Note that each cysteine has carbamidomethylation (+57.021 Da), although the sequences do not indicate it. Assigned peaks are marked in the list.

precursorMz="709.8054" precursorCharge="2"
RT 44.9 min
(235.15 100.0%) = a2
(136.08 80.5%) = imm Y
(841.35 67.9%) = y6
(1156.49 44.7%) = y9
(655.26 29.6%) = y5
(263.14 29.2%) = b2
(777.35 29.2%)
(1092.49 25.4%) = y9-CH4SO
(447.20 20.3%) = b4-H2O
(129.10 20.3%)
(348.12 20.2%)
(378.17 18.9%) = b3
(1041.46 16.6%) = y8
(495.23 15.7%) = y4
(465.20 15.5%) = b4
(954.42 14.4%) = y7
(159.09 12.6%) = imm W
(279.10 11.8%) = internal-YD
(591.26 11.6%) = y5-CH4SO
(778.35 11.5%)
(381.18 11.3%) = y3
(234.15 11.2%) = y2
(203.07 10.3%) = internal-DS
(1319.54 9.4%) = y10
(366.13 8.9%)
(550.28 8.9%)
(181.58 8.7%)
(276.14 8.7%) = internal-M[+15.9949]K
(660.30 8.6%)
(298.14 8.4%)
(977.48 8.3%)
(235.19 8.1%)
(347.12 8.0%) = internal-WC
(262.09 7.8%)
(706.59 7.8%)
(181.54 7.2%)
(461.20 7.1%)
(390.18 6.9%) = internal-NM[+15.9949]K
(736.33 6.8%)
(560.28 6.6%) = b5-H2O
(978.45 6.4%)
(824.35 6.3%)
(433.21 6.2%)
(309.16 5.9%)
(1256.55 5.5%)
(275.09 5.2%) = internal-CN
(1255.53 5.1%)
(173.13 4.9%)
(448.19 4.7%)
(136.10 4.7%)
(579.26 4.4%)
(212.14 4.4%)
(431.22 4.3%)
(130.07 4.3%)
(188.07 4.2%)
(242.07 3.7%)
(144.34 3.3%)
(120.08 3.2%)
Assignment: VYDSIWCNM[+15.9949]KS, probability 0.99
PTMs: oxidation on M9; Monoisotopic mass: 1417.6006 Da; Matched intensity: 70%; Protein match: Mammaglobin-B (SCGB2A1, O75556); Organism: Homo sapiens; Order not shown by the fragments: K10-S11

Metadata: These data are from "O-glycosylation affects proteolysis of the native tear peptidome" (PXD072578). The sample was obtained from Homo sapiens. Experimental condition: material: tear fluid; extract: endogenous peptides (10 kDa filtrate). Take into account that no protease digestion was applied to these peptides. MS instrument: Orbitrap Eclipse | fragmentation: HCD.